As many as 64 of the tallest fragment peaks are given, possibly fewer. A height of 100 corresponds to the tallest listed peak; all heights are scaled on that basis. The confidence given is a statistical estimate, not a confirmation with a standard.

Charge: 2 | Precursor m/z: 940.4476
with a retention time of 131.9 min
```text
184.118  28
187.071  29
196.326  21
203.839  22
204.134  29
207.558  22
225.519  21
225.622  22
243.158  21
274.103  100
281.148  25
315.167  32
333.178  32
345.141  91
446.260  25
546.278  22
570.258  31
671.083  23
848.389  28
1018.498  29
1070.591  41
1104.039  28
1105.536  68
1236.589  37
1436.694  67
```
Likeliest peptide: SADAVSLMSGIDASEIEGK
Confidence: 0.99
Other possibilities: none close
Molecular formula: C77H130N20O32S
Calculated mass: 1878.8881 Da
Error: -3.9 ppm
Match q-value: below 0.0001
Taxon: Chlorobaculum tepidum
Order taken from the database: S1-D3, S6-M8, G10-E15, G18-K19
Peak annotations:
```text
184.118  28 [unknown]
187.071  29 [internal AD]
196.326  21 [unknown]
203.839  22 [unknown]
204.134  29 [y2]
207.558  22 [unknown]
225.519  21 [unknown]
225.622  22 [unknown]
243.158  21 [unknown]
274.103  100 [b3]
281.148  25 [unknown]
315.167  32 [y3-18]
333.178  32 [y3]
345.141  91 [b4]
446.260  25 [y4]
546.278  22 [unknown]
570.258  31 [unknown]
671.083  23 [unknown]
848.389  28 [unknown]
1018.498  29 [y10]
1070.591  41 [unknown]
1104.039  28 [unknown]
1105.536  68 [y11]
1236.589  37 [unknown]
1436.694  67 [y14]
```

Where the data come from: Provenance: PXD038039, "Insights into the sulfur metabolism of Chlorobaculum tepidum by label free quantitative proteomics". The sample was obtained from Chlorobaculum tepidum TLS. Conditions of this sample: material: whole cell lysate; time: 40 hours post incubation. Digestion enzyme: trypsin. The technique used to fragment the peptides was HCD.